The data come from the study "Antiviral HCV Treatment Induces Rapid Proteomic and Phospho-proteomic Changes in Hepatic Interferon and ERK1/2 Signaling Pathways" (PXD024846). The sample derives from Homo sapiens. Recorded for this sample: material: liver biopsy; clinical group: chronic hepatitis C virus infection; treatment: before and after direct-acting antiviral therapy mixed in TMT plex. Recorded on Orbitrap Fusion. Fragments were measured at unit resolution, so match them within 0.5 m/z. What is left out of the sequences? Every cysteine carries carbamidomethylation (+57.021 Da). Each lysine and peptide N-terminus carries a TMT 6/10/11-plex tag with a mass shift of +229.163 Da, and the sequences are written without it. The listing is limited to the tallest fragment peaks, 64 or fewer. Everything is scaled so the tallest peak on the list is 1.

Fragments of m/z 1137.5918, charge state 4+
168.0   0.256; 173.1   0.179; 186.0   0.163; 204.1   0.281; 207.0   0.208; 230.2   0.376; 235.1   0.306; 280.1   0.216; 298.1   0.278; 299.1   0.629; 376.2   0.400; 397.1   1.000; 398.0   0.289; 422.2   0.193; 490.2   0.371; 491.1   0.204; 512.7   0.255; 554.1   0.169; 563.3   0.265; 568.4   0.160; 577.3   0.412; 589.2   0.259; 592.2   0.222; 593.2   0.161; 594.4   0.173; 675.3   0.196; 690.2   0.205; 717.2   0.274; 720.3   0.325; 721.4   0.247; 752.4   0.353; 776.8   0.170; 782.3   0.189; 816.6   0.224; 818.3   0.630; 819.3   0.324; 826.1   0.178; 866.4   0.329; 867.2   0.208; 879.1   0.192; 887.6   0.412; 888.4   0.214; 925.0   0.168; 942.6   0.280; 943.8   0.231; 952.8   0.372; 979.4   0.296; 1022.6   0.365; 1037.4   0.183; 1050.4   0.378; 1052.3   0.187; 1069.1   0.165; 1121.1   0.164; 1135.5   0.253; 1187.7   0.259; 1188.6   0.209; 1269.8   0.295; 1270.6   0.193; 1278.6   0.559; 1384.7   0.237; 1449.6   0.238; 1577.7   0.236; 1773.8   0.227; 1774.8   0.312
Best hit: S[+79.9663]PPVQPHTPVTISLGTAPSLQNNQPVEFNHAINYVNK
Match confidence: 99%
Not ruled out: -
PTMs: phosphorylation on S1; Chemical formula: C195[13C]8H319N52[15N]2O62P; Theoretical neutral mass: 4546.3416 Da; Intensity explained: 53%; Backbone bonds with an ion: 18 of 36; Taxon: Homo sapiens; Order taken from the database: P2-V4, P6-H7, T8-V10, T11-I12, L14-A17, P18-Q24, P25-V26, E27-N29
Ion assignments: 376.2 [y1 +K] | 490.2 [y2 +N] | 589.2 [y3 +V] | 752.4 [y4 +Y] | 866.4 [y5 +N] | 979.4 [y6 +I] | 1050.4 [y7 +A] | 1187.7 [y8 +H] | 594.4 [y8++] | 1577.7 [y11 +EFN] | 1773.8 [y13 +PV] | 887.6 [y13++] | 1278.6 [y20++] | 1449.6 [y24++] | 397.1 [b1 +S[+79.9663]] | 690.2 [b4 +PPV] | 818.3 [b5 +Q] | 1052.3 [b7 +PH] | 675.3 [b10++ +TPV] | 782.3 [b12++ +TI] | 826.1 [b13++ +S] | 592.2 [b4-H3PO4] | 720.3 [b5-H3PO4] | 1135.5 [b8-H2O] | 776.8 [b13-H3PO4++] | 577.3 [b8++ or b9-H3PO4++] | 398.0 [b1 isotope] | 819.3 [b5 isotope] | 867.2 [y5 isotope] | 1188.6 [y8 isotope]